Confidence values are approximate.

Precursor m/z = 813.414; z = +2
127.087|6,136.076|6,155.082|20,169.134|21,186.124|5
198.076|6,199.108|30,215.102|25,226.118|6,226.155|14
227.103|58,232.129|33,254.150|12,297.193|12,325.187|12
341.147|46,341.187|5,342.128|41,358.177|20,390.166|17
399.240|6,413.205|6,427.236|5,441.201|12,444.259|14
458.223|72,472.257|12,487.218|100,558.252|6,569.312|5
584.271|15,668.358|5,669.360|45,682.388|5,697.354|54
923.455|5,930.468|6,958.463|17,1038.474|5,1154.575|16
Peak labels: a2 127.087, imm(Y) 136.076, b2 155.082, y2-NH3 215.102, a3 226.155, y2 232.129, b3 254.150, int PEN 341.147, int PPY 358.177, int PYE 390.166, y4-NH3 441.201, a5 444.259, y4 458.223, b5 472.257, int PPYE 487.218, b6 569.312, int PPYEP 584.271, y6 668.358, int PPYEPL 697.354, a9 930.468, b9 958.463, y10 1154.575
What it could be:
* GPVFAPPYEPLPENV [98%]
Modifications: none
Calculated mass: 1624.8137 Da
Bonds covered: 7 of 14
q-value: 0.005
Protein match: DNA topoisomerase 1 (TOP1, P11387)
Protein positions: 224-238
Taxon: Homo sapiens
Observed mass: 1624.813 Da
Order not shown by the fragments: G1-P2, F4-A5, P7-E9, P10-L11, P12-E13, N14-V15

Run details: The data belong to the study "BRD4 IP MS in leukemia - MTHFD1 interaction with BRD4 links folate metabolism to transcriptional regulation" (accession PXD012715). The sample was prepared from Homo sapiens. Sample details: strain: MV4-11; material: nuclear extract of leukemia cells; treatment: IgG control pull-down; extract: BRD4 immunopurification, on-bead digest. Digested with trypsin. The peptide ions were fragmented by HCD; the mass spectrometer was Q Exactive.